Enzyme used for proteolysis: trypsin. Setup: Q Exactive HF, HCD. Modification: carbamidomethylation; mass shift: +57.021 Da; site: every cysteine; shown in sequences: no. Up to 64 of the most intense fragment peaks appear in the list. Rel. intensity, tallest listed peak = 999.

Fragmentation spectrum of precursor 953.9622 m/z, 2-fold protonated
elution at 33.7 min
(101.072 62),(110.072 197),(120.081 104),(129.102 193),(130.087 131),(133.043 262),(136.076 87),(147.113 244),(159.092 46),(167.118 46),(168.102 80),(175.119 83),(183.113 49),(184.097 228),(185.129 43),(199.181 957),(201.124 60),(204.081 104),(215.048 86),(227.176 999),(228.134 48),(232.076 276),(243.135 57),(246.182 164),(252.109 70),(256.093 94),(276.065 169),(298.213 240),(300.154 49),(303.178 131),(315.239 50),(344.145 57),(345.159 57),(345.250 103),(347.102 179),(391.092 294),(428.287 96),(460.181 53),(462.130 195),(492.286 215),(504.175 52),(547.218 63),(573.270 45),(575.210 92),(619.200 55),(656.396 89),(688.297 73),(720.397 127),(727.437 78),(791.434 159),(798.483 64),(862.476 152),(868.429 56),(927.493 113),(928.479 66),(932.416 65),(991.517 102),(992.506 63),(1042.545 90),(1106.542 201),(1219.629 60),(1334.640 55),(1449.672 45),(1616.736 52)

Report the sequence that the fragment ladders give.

The precursor has m/z 953.9622 and charge 2+, which gives a neutral mass of 1905.910 Da.

y series read C-terminus first; origin at water plus a proton (19.018):
y1 147.113: +128.095 = K
y2 246.182: +99.069 = V
y3 345.250: +99.068 = V
y4 492.286: +147.036 = M(+15.99)
y ion 720.397: +228.111 = a gap that could be D + L/I, or E + V, or M + P
y ion 791.434: +71.037 = A
y ion 862.476: +71.042 = A
y ion 991.517: +129.041 = E
y ion 1106.542: +115.025 = D
y ion 1219.629: +113.087 = L/I
y ion 1449.672: +230.043 = possibly D + D
Going from the last y ion to the whole peptide (MH+): 457.25 = residues not identified by this step

b ladder, starting at 1.007 for a proton, read from the N-terminus:
b2 227.176: +226.169 = possibly L/I + L/I
b3 298.213: +71.037 = A
b5 573.270: +275.057 = a gap that could be C(+57.02) + D
b6 688.297: +115.027 = D

Joining the ladders at b 298.213 and y 1449.672: 160.04 = C(+57.02)
Joining the ladders at b 573.270 and y 1449.672: 115.02 = D

These singly charged ions give only part of the sequence: [226.169]ACDDLDEAA[228.111]M[Oxidation]VVK. Each L may be isoleucine.

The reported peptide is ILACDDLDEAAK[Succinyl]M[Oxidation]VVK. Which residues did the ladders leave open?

Gap 226.169 -> IL (226.168)
Gap 228.111 -> K[Succinyl] (228.111)
The whole peptide comes to 1905.906 Da, against 1905.910 measured.

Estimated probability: 99%
Ion assignments: 147.113 [y1] | 246.182 [y2] | 345.250 [y3] | 492.286 [y4] | 720.397 [y5] | 791.434 [y6] | 862.476 [y7] | 991.517 [y8] | 1106.542 [y9] | 1219.629 [y10] | 1449.672 [y12] | 227.176 [b2] | 298.213 [b3] | 573.270 [b5] | 688.297 [b6] | 129.102 [y1-H2O] | 130.087 [y1-NH3] | 428.287 [y4-CH4SO] | 656.396 [y5-CH4SO] | 727.437 [y6-CH4SO] | 1042.545 [y9-CH4SO] | 199.181 [a2] | 185.129 [LA internal] | 204.081 [AC-CO internal] | 232.076 [AC internal] | 276.065 [CD internal] | 300.154 [AK[Succinyl] internal] | 344.145 [DDL internal] | 345.159 [LAC internal] | 347.102 [ACD internal] | 391.092 [CDD internal] | 462.130 [ACDD internal] | 504.175 [CDDL internal] | 133.043 [imm C(cam)]